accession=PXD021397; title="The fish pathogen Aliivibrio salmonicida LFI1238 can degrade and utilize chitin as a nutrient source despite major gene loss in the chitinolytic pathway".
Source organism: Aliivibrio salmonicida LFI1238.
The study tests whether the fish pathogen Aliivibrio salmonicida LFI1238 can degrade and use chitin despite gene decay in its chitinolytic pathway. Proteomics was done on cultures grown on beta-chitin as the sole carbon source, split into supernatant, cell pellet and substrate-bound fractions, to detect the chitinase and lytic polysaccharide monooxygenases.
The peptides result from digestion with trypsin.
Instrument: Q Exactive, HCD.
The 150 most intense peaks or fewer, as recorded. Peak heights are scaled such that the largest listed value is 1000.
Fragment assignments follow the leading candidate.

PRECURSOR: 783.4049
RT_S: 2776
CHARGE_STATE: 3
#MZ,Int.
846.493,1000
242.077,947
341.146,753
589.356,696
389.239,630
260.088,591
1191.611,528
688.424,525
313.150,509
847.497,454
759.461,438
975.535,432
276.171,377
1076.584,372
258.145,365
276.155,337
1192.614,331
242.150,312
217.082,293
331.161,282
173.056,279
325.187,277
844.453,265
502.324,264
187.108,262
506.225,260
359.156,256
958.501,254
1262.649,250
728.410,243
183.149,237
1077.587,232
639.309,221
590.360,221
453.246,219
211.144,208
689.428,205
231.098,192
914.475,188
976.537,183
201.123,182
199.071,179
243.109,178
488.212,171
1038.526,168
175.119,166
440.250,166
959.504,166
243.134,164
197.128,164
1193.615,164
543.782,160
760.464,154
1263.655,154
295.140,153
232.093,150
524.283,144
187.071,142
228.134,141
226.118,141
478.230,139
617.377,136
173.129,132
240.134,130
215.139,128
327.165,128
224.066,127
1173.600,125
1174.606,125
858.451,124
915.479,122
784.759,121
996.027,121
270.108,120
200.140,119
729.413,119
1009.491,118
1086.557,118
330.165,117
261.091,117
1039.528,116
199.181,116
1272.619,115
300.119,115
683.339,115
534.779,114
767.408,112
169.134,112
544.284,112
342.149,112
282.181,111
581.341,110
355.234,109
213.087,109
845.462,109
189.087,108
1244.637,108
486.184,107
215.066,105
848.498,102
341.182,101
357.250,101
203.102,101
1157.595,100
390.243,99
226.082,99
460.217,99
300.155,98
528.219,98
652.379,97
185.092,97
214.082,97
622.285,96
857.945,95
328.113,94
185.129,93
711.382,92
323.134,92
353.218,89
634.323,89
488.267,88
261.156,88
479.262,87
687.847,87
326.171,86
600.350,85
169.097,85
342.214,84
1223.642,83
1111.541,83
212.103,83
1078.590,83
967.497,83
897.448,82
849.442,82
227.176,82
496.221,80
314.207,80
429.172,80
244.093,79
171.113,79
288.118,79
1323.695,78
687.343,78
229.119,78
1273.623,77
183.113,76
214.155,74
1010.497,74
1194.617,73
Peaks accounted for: y2 at 276.155, y3 at 389.239, y4 at 502.324, y5 at 589.356, y6 at 688.424, y7 at 759.461, y8 at 846.493, y9 at 975.535, y9²⁺ at 488.267, y10 at 1076.584, y11 at 1191.611, y12 at 1262.649, y16²⁺ at 857.945, b2 at 173.056, b3 at 260.088, b4 at 359.156, b5 at 506.225, b6 at 634.323, b8 at 844.453, b9 at 958.501, b10 at 1086.557, b10²⁺ at 543.782, b11 at 1157.595, b12 at 1272.619, b13²⁺ at 687.343, y2-H2O at 258.145, y9-H2O²⁺ at 479.262, y11-H2O at 1173.600, y12-H2O at 1244.637, b3-H2O at 242.077, b4-H2O at 341.146, b5-H2O at 488.212, b10-H2O²⁺ at 534.779, a3 at 232.093, a4 at 331.161, a5 at 478.230, prec²⁺ at 1174.606, internal-SV-H2O at 169.097, internal-AV at 171.113, internal-SI-CO at 173.129, internal-SI-H2O at 183.113, internal-PL-CO at 183.149, internal-AD at 187.071, internal-SV at 187.108, internal-DT-CO at 189.087, internal-DT-H2O at 199.071, internal-IL-CO at 199.181, internal-LN-CO at 200.140, internal-SI at 201.123, internal-TE-CO at 203.102, internal-PL at 211.144, internal-TE-H2O at 213.087, internal-LE-CO at 215.139, internal-DT at 217.082, internal-IL at 227.176, internal-LN at 228.134, internal-TE at 231.098, internal-NQ at 243.109, internal-LE at 243.134, internal-ADT-H2O at 270.108, internal-FK at 276.171, internal-ADT at 288.118, internal-SIL at 314.207, internal-PLN at 325.187, internal-NQAD at 429.172, internal-PLNQ at 453.246, internal-PLNQA at 524.283, internal-PLNQAD at 639.309, b3 13C at 261.091, b4-H2O 13C at 342.149, y3 13C at 390.243, b10²⁺ 13C at 544.284, y5 13C at 590.360, b13²⁺ 13C at 687.847, y6 13C at 689.428, y7 13C at 760.464, b8 13C at 845.462, y8 13C at 847.497, y8 13C2 at 848.498, y16²⁺ 13C at 858.451, b9 13C at 959.504, y9 13C at 976.537, y10 13C at 1077.587, y10 13C2 at 1078.590, y11 13C at 1192.614, y11 13C2 at 1193.615, y11 13C3 at 1194.617, y12 13C at 1263.655, b12 13C at 1273.623
ID: N[+0.9840]GSVFKPLNQADTESAVSILEK 0.98
PTMs: deamidation on N1
Formula: C102H166N26O37
Theoretical neutral mass: 2347.1907 Da
Backbone bonds with an ion: 18 of 21
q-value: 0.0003
Protein match: DNA topoisomerase 1 (topA, B6EJI6)
Residues: 248-269
Protein's organism: Aliivibrio salmonicida
Precursor neutral mass: 2347.193 Da
Order not shown by the fragments: N1-G2, P7-L8, E21-K22